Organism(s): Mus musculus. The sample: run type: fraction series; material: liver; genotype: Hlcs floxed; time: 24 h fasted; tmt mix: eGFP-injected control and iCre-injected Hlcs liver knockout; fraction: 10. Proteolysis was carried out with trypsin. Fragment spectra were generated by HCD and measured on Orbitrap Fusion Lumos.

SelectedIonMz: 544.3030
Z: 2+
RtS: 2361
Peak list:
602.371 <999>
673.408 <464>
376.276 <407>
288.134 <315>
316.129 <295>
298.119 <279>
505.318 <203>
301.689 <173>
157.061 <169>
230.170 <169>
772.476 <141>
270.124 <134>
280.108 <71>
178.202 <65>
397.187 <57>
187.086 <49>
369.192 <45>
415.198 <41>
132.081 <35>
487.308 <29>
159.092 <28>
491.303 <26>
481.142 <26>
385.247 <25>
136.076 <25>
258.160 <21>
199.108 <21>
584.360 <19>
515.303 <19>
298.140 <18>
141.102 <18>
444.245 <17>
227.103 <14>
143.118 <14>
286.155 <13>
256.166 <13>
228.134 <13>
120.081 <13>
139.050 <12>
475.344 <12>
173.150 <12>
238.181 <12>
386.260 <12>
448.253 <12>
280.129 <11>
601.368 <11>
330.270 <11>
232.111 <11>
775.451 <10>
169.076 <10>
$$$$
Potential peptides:
#1 EWVAPEK(+229.16) 99%
Modified residues: a TMT 6/10/11-plex tag on K7 | Intensity explained: 77% | Bonds covered: 5 of 6 | Source protein: Protein arginine N-methyltransferase 5 (Prmt5, Q8CIG8)
Labelled peaks:
- Imm-W, 159.092
- PE-CO internal, 199.108
- PE internal, 227.103
- intact tag, 230.170
- WV-CO internal, 258.160
- APE-H2O internal, 280.129
- WV internal, 286.155
- a2, 288.134
- b2-H2O, 298.119
- APE internal, 298.140
- b2, 316.129
- y1, 376.276
- b3-H2O, 397.187
- b3, 415.198
- y2-H2O, 487.308
- y2, 505.318
- y3-H2O, 584.360
- y3, 602.371
- y4, 673.408
- y5, 772.476